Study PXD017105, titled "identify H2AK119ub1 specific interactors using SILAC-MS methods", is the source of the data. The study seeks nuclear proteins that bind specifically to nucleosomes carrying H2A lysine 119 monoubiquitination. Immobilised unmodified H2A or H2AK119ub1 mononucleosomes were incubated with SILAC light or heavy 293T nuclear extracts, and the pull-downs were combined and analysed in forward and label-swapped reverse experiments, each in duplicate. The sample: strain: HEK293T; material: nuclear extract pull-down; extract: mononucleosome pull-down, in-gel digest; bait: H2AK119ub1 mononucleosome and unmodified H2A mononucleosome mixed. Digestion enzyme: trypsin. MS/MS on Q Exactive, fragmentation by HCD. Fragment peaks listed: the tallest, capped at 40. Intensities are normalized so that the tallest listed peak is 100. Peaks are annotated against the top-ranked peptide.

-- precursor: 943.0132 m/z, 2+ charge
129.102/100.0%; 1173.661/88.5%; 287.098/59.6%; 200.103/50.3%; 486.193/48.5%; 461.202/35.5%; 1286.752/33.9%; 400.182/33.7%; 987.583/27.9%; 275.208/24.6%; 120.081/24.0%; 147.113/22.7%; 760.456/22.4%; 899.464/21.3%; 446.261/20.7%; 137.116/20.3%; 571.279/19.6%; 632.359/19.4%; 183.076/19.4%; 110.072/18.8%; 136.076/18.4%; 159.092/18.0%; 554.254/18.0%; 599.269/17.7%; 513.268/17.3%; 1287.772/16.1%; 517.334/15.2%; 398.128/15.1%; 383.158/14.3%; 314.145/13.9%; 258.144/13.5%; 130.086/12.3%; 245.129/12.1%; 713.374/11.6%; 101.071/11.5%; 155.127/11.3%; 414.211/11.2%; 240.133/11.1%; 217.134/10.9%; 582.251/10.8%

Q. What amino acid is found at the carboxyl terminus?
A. Lysine, i.e. K.

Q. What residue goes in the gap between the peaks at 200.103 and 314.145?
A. The peaks are 114.042 apart, matching asparagine (N) with residue mass 114.043.

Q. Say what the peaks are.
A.
ion	m/z
y1 +K	147.11
y2 +K	275.21
y4 +EL	517.33
y5 +D	632.36
y6 +K	760.46
y8 +NI	987.58
y9 +W	1173.66
y10 +I	1286.75
b2 +AQ	200.10
b3 +N	314.15
b4 +D(cam)	486.19
y1-H2O	129.10
y1-NH3	130.09
b2-NH3	183.08
b5-NH3	582.25
internal ND(cam)	287.10
internal ND(cam)L	400.18
internal IWN	414.21
internal ND(cam)LI	513.27
imm Q	101.07
imm W	159.09

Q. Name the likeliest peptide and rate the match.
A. AQND(cam)LIWNIKDELKK
Reliability: 90%
Close rivals: nothing close